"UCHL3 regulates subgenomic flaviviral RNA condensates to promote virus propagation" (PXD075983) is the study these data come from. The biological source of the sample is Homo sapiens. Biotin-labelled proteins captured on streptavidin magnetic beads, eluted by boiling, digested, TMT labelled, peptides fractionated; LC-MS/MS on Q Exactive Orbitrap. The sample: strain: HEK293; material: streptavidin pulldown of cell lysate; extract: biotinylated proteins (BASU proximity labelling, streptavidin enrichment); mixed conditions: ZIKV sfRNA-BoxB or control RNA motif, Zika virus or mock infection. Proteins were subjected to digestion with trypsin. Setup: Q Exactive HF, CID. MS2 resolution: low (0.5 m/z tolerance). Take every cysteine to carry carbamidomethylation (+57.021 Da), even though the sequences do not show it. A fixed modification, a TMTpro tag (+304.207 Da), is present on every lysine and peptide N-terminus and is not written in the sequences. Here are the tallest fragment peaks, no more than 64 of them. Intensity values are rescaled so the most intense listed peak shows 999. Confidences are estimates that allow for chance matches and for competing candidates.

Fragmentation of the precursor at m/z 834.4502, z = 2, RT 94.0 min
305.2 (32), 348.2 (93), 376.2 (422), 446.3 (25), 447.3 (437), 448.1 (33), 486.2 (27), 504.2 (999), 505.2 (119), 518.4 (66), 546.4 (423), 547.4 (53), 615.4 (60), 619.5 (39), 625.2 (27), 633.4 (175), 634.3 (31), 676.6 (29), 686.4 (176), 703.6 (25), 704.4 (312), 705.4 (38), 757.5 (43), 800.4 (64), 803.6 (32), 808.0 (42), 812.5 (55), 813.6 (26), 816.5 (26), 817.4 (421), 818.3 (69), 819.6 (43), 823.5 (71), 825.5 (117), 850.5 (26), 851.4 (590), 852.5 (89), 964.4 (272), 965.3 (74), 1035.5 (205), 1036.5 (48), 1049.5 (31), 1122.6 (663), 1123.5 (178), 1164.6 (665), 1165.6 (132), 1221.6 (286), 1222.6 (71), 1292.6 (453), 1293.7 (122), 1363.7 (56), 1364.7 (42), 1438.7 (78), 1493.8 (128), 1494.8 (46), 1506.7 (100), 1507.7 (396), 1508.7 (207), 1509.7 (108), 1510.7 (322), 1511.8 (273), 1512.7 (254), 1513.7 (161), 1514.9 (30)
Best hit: AAVSAFPTDSLER (0.99)
PTMs: only the fixed ones; Molecular formula: C67[13C]7H119N17[15N]2O24; Mass error: +0.5 ppm; Cleavages seen: 10 of 12; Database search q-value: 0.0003; Organism: Homo sapiens; Precursor neutral mass: 1666.886 Da; Order taken from the database: P7-T8, S10-L11
Assignments:
348.2 a1
376.2 b1
447.3 b2
448.1 b2 M+1
486.2 y4-H2O
504.2 y4
505.2 y4 M+1
518.4 a3
546.4 b3
547.4 b3 M+1
615.4 b4-H2O
619.5 y5
633.4 b4
634.3 b4 M+1
686.4 b5-H2O
704.4 b5
705.4 b5 M+1
800.4 y7-NH3
817.4 y7
818.3 y7 M+1
823.5 a6
825.5 precursor-H2O 2+
851.4 b6
852.5 b6 M+1
964.4 y8
965.3 y8 M+1
1035.5 y9
1036.5 y9 M+1
1049.5 b8
1122.6 y10
1123.5 y10 M+1
1164.6 b9
1165.6 b9 M+1
1221.6 y11
1222.6 y11 M+1
1292.6 y12
1293.7 y12 M+1
1364.7 b11
1493.8 b12
1494.8 b12 M+1